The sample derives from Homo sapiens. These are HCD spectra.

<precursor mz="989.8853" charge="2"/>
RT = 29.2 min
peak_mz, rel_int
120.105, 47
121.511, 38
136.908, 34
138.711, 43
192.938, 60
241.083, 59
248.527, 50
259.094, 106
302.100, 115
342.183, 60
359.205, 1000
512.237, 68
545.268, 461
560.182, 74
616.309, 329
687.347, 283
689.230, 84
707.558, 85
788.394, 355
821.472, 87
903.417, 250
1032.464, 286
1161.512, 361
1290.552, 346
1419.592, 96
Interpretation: DGEEEEEEEDTAAGEPSR
Match confidence: 0.99
Runners-up: none close
Formula: C76H115N21O41
Error: +0.1 ppm
Intensity explained: 89%
Backbone bonds with an ion: 11 of 17
Source protein: PRKCA-binding protein (PICK1, Q9NRD5)
Residues: 380-397
Protein's organism: Homo sapiens
Order not shown by the fragments: D1-E3, G14-E15, P16-R18
Fragment matches:
359.205 y3 +PSR
545.268 y5 +GE
616.309 y6 +A
687.347 y7 +A
788.394 y8 +T
903.417 y9 +D
1032.464 y10 +E
1161.512 y11 +E
1290.552 y12 +E
1419.592 y13 +E
302.100 b3 +DGE
560.182 b5 +EE
689.230 b6 +E
342.183 y3-NH3
241.083 internal EE-H2O
259.094 internal EE